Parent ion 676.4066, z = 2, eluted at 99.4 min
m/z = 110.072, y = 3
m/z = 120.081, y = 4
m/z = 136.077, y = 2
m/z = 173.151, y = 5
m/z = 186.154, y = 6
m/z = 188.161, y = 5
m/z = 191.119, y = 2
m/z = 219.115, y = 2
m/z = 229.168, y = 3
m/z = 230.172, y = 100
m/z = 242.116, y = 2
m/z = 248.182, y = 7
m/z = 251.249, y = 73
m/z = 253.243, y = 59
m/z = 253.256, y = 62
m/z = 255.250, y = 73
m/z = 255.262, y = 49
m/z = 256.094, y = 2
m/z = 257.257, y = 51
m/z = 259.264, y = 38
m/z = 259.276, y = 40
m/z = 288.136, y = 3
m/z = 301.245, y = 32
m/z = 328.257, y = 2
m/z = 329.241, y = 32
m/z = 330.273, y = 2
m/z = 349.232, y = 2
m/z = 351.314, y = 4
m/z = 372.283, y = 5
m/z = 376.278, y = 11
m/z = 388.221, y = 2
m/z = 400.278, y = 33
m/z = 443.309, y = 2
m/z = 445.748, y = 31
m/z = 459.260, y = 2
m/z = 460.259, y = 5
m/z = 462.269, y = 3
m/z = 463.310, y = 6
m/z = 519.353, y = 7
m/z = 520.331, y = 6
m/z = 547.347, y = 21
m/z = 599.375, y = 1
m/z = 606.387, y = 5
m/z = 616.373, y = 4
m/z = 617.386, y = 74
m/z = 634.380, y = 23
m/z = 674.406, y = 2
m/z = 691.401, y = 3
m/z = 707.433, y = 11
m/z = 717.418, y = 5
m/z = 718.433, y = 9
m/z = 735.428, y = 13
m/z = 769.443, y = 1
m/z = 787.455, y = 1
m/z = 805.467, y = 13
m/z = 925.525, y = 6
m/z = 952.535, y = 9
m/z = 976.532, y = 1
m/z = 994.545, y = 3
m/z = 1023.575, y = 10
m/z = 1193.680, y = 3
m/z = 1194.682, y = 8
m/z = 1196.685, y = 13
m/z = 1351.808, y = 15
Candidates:
#1 [TMT6plex]-VAFSTPGSK[TMT6plex] - 99%
Molecular formula: C56[13C]8H104N12[15N]2O17 | Cleavages seen: 8 of 8 | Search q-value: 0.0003 | Precursor neutral mass: 1350.799 Da | Order not fixed by the main ion series: none
Identified fragments: 120.081 Imm-F, 230.172 tag ion, 242.116 PGS internal, 301.245 a1+, 329.241 b1+, 372.283 a2+, 376.278 y1+, 400.278 b2+, 463.310 y2+, 519.353 a3+, 520.331 y3+, 547.347 b3+, 599.375 y4-H2O+, 606.387 a4+, 616.373 b4-H2O+, 617.386 y4+, 634.380 b4+, 707.433 a5+, 717.418 b5-H2O+, 718.433 y5+, 735.428 b5+, 787.455 y6-H2O+, 805.467 y6+, 952.535 y7+, 976.532 b8+, 1023.575 y8+, 1351.808 parent+

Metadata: The material is from Mytilus galloprovincialis. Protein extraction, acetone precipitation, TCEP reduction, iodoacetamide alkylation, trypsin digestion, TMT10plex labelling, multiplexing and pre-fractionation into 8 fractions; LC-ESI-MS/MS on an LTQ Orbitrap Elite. Sample conditions: material: oocytes; multiplexed conditions: seawater control, DMSO 1.5 M, ethylene glycol 1.5 M, each cryoprotectant with flash freezing or monitored slow freezing; fraction: 8. The proteins had been digested by trypsin. Spectra were acquired on LTQ Orbitrap Elite.